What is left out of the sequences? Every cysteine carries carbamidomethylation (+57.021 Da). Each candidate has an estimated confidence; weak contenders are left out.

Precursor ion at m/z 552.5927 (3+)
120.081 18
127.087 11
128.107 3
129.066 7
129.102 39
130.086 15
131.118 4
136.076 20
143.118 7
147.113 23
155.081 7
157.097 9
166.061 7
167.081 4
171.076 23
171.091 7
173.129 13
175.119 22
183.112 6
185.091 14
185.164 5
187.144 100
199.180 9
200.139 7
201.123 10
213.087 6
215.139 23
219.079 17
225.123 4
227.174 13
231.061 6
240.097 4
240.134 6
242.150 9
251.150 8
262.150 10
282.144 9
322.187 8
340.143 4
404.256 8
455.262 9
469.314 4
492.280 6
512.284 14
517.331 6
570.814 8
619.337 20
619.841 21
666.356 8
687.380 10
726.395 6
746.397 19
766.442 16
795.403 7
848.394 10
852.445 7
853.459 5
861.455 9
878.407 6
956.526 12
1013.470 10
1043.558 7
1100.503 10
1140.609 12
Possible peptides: {"LSGPSNSSMEDFTKR": 0.99}
Modifications: none | Elemental formula: C68H110N20O26S | Calculated mass: 1654.7621 Da | Mass error: -3.5 ppm | Explained intensity: 14% | Protein match: RAS protein activator like 2 (Rasal2, E9PW37) | Residues: 970-984 | Species: Mus musculus | Neutral mass: 1654.756 Da
Fragment matches: 120.081 -> imm. F, 173.129 -> a2, 175.119 -> y1, 183.112 -> b2-H2O, 201.123 -> b2, 240.134 -> b3-H2O, 666.356 -> y5, 795.403 -> y6, 1013.470 -> y8, 1100.503 -> y9

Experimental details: Material from Mus musculus was analysed. Sample details: material: whole brain lysate immunoprecipitate; treatment: anti-Gαo IP, GDP; dose: 100 µM nucleotide; extract: gel plug in-gel tryptic digest. Digestion: trypsin. Data were collected with HCD fragmentation on Q Exactive Plus.